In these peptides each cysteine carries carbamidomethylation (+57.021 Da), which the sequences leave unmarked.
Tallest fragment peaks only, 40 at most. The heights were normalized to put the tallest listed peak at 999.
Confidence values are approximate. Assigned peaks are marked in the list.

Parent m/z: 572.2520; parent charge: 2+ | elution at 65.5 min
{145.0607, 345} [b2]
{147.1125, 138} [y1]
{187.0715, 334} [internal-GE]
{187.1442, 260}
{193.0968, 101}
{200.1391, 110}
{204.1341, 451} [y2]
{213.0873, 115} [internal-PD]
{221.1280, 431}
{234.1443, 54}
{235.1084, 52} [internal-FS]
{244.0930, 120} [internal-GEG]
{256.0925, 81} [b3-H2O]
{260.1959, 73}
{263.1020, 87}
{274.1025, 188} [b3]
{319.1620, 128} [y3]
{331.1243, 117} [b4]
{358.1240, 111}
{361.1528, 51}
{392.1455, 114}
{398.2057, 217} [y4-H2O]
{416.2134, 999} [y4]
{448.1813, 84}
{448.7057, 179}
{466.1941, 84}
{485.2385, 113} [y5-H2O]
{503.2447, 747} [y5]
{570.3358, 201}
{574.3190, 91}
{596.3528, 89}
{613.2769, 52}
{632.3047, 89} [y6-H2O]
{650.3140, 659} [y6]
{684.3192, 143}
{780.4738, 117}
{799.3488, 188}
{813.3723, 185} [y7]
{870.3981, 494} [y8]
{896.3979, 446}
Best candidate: SGEGYFSPDGK (high)
Formula: C50H70N12O19
Theoretical neutral mass: 1142.4880 Da
Explained intensity: 65%
Backbone bonds with an ion: 9 of 10
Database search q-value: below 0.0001
Order not fixed by the main ion series: S1-G2

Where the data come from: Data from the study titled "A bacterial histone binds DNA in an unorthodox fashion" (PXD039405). Conditions of this sample: organism: Bdellovibrio bacteriovorus; material: cells; extract: whole cell extract; method: Q Exactive, HCD, 120 min gradient. Digestion protease: trypsin. The fragmentation method was HCD.